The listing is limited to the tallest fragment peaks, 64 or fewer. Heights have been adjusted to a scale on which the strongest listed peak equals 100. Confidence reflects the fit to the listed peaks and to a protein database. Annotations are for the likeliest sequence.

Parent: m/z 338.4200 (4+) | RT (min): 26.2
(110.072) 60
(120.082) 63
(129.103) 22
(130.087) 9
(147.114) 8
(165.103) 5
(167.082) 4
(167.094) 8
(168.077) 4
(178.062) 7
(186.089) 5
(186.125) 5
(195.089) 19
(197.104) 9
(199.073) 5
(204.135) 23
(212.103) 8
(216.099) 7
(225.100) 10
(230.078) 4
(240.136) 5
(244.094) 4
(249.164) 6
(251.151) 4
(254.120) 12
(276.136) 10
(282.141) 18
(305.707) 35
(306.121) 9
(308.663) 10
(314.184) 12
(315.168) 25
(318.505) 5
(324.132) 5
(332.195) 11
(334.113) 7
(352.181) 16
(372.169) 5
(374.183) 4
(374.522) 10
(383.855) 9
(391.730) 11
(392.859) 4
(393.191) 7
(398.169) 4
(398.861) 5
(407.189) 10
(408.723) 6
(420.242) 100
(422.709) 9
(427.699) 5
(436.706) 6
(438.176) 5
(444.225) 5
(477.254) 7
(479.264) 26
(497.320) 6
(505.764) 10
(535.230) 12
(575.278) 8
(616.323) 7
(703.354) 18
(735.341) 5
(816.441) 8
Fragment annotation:
120.082: immonium F
110.072: immonium H
479.264: y4
315.168: y3-NH3
204.135: y2
129.103: y1-H2O
195.089: int GH
703.354: y6
352.181: y6++
535.230: b5
314.184: y3-H2O
332.195: y3
225.100: int SH
308.663: y5++
276.136: int FQ
505.764: y9++
130.087: y1-NH3
197.104: int SH-CO
306.121: int EGH-H2O
212.103: b2
816.441: y7
147.114: y1
167.094: int GH-CO
477.254: y8++
616.323: y5
216.099: int NE-CO
436.706: b8++
408.723: y7++
186.125: y2-H2O
240.136: y4++
324.132: int EGH
735.341: b7
438.176: int NEGH
318.505: y8+++
372.169: int SHF
186.089: int QG
427.699: b8-H2O++
398.169: b4
244.094: int NE
251.151: int HI
Hits:
1. PNEGHISHFQGK | 0.99
Modifications: none
Chemical formula: C59H87N19O18
Theoretical neutral mass: 1349.6476 Da
Error: +2.4 ppm
Cleavages seen: 10 of 11
Source protein: Neural cell adhesion molecule L1-like protein (CHL1, O00533)
Observed mass: 1349.651 Da

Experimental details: In terms of species, the sample is from Homo sapiens. The fragments were produced by HCD.